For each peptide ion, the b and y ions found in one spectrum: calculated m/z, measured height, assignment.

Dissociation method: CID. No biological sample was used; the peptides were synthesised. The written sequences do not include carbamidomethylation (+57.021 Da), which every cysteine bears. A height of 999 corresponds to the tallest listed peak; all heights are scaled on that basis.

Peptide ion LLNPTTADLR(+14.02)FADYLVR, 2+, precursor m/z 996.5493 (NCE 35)
387.271/20 y3
550.335/969 y4
583.838/519 y9^2+
641.351/10 y10^2+
665.362/40 y5
676.870/30 y11^2+
711.404/10 b7
721.886/10 b13^2+
727.394/20 y12^2+
736.399/50 y6
803.417/20 b14^2+
826.430/130 b8
859.959/20 b15^2+
883.467/160 y7
939.515/20 b9
940.007/40 y16^2+
1109.631/30 b10
1166.668/160 y9
1256.700/30 b11
1281.695/20 y10
1327.737/20 b12
1442.764/999 b13
1605.827/30 b14
1817.980/80 b16

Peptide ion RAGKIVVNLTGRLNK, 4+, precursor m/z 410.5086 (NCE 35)
147.113/40 y1
207.135/30 b4^2+
228.146/50 b2
261.156/20 y2
263.677/250 b5^2+
267.836/10 y7^3+
285.167/80 b3
294.185/20 y5^2+
313.211/210 b6^2+
338.873/30 y9^3+
344.709/70 y6^2+
351.557/30 b10^3+
362.745/120 b7^2+
370.565/20 b11^3+
371.896/70 y10^3+
374.240/40 y3
401.251/330 y7^2+
413.262/80 b4
419.767/30 b8^2+
422.598/40 b12^3+
458.272/629 y8^2+
460.293/40 b13^3+
471.296/50 y13^3+
476.309/70 b9^2+
494.975/50 y14^3+
498.307/519 b14^3+
507.806/999 y9^2+
526.346/160 b5
530.341/10 y4
557.341/679 y10^2+
587.362/110 y5
613.883/160 y11^2+
625.414/50 b6
688.410/140 y6
689.936/10 b13^2+
801.494/40 y7
915.537/30 y8

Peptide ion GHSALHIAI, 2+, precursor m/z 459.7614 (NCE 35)
132.102/20 y1
195.088/150 b2
203.139/80 y2
233.624/80 b5^2+
282.120/30 b3
302.154/190 b6^2+
316.223/40 y3
353.157/10 b4
358.696/480 b7^2+
362.721/10 y7^2+
394.214/999 b8^2+
431.251/30 y8^2+
453.282/20 y4
466.241/10 b5
566.366/30 y5
603.300/160 b6
637.403/50 y6
716.384/110 b7
724.435/190 y7
787.421/200 b8

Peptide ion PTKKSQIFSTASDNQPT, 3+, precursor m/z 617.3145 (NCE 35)
199.108/16 b2
217.118/129 y2
465.774/32 b8^2+
509.290/16 b9^2+
559.814/64 b10^2+
595.332/113 b11^2+
638.848/32 b12^2+
696.362/48 b13^2+
753.383/97 b14^2+
817.413/999 b15^2+
833.364/32 y8
865.939/16 b16^2+

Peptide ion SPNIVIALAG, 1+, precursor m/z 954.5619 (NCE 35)
511.287/20 b5
624.372/50 b6
695.409/120 b7
770.477/10 y8
808.493/410 b8
879.530/999 b9

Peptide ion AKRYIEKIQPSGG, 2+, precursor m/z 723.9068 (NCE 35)
220.093/30 y3
317.146/320 y4
356.240/30 b3
445.204/80 y5
501.808/20 b8^2+
519.304/30 b4
546.290/20 y10^2+
558.288/20 y6
565.838/190 b9^2+
614.364/80 b10^2+
624.341/50 y11^2+
632.388/110 b5
657.880/130 b11^2+
686.383/170 y7
688.388/170 y12^2+
761.430/150 b6
815.426/30 y8
889.525/160 b7
928.510/20 y9
1002.609/320 b8
1091.573/30 y10
1130.668/999 b9
1247.674/10 y11

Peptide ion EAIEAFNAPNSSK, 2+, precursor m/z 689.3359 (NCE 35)
201.087/20 b2
234.145/20 y2
314.171/130 b3
321.177/20 y3
435.220/20 y4
443.214/90 b4
468.233/30 y9^2+
514.251/200 b5
532.273/999 y5
532.754/320 y10^2+
589.296/340 y11^2+
603.310/669 y6
624.815/20 y12^2+
661.319/280 b6
717.353/659 y7
775.362/230 b7
846.399/410 b8
864.421/849 y8
935.458/519 y9
1057.495/20 b10
1064.501/440 y10
1144.527/60 b11
1177.585/50 y11
1231.559/30 b12

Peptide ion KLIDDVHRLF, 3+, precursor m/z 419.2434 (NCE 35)
166.086/20 y1
286.669/190 y4^2+
336.203/999 y5^2+
355.270/20 b3
393.716/80 y6^2+
411.229/20 b7^2+
435.271/70 y3
451.230/40 y7^2+
470.297/20 b4
489.280/10 b8^2+
507.772/240 y8^2+
545.822/30 b9^2+
564.314/270 y9^2+
572.330/70 y4
585.324/260 b5
684.393/10 b6
901.453/20 y7

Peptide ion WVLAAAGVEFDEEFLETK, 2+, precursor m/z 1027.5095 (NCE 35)
377.203/90 y3
399.239/50 b3
470.276/60 b4
490.287/90 y4
541.313/160 b5
612.350/290 b6
637.356/130 y5
643.793/20 y10^2+
669.372/170 b7
693.327/20 y11^2+
721.838/10 y12^2+
757.357/20 y13^2+
766.398/90 y6
768.440/380 b8
792.875/30 y14^2+
828.394/50 y15^2+
884.936/240 y16^2+
895.441/120 y7
897.483/250 b9
934.470/50 y17^2+
1010.468/579 y8
1044.551/40 b10
1157.536/450 y9
1159.578/190 b11
1286.579/999 y10
1288.621/310 b12
1385.647/220 y11
1417.663/70 b13
1442.669/869 y12
1513.706/410 y13
1564.732/60 b14
1584.743/230 y14
1655.780/90 y15
1677.816/50 b15
1768.864/50 y16
1806.859/50 b16

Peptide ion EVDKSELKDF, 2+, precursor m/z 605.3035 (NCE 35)
281.113/146 y2
326.171/62 y5^2+
344.145/21 b3
344.661/42 b6^2+
401.203/21 b7^2+
409.208/146 y3
433.735/125 y7^2+
465.251/42 b8^2+
472.240/42 b4
491.248/208 y8^2+
522.292/395 y4
522.764/999 b9^2+
540.782/208 y9^2+
559.272/187 b5
651.335/125 y5
688.315/146 b6
738.367/166 y6
801.399/166 b7
866.462/104 y7
929.494/187 b8
981.489/146 y8
1044.521/21 b9

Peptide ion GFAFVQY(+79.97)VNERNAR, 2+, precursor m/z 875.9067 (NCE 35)
276.134/160 b3
360.199/270 y3
423.203/150 b4
429.731/40 y7^2+
516.300/350 y4
522.271/120 b5
551.245/60 y8^2+
615.275/130 y9^2+
645.343/130 y5
650.330/60 b6
664.809/470 y10^2+
738.343/989 y11^2+
753.332/20 b12^2+
759.386/420 y6
773.862/889 y12^2+
788.851/30 b13^2+
847.396/130 y13^2+
858.454/999 y7
893.359/80 b7
992.428/140 b8
1101.484/529 y8
1106.471/40 b9
1229.542/480 y9
1235.513/120 b10
1328.611/230 y10
1391.614/120 b11
1475.679/50 y11
1505.657/80 b12
1546.716/20 y12
1576.694/130 b13

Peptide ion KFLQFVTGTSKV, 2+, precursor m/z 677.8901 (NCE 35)
246.181/200 y2
276.171/190 b2
296.669/10 y6^2+
333.213/220 y3
389.255/340 b3
434.261/110 y4
461.263/20 b8^2+
483.766/20 y9^2+
491.282/460 y5
511.787/30 b9^2+
517.313/200 b4
540.308/20 y10^2+
555.303/10 b10^2+
592.330/989 y6
613.843/40 y11^2+
619.351/509 b11^2+
664.382/250 b5
691.398/470 y7
763.450/909 b6
838.467/869 y8
864.498/539 b7
921.519/190 b8
966.525/539 y9
1022.567/649 b9
1079.609/879 y10
1109.599/869 b10
1226.678/999 y11
1237.694/60 b11

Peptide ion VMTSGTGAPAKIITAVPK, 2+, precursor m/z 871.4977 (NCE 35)
244.166/60 y2
332.164/10 b3
343.234/60 y3
414.271/30 y4
476.217/10 b5
515.319/90 y5
519.340/10 y10^2+
557.800/20 b12^2+
577.265/20 b6
583.369/30 y12^2+
614.342/10 b13^2+
628.403/90 y6
634.286/110 b7
662.403/60 y14^2+
664.866/20 b14^2+
700.384/110 b15^2+
705.324/100 b8
705.919/210 y15^2+
741.487/80 y7
749.919/40 b16^2+
756.443/290 y16^2+
798.445/10 b17^2+
802.376/10 b9
821.963/110 y17^2+
940.619/10 y9
1001.508/20 b11
1037.672/819 y10
1108.709/100 y11
1114.593/70 b12
1165.730/260 y12
1227.677/90 b13
1266.778/70 y13
1323.799/70 y14
1328.724/40 b14
1399.761/90 b15
1410.832/30 y15
1498.830/999 b16
1511.879/40 y16

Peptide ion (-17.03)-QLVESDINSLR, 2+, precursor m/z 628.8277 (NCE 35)
288.203/170 y2
324.192/380 b3
359.198/20 y6^2+
375.235/430 y3
453.234/370 b4
467.235/170 y8^2+
489.278/859 y4
516.770/430 y9^2+
540.266/160 b5
573.312/40 y10^2+
602.362/400 y5
655.293/340 b6
717.389/390 y6
768.377/609 b7
804.421/999 y7
882.420/140 b8
933.464/470 y8
969.452/180 b9
1082.536/150 b10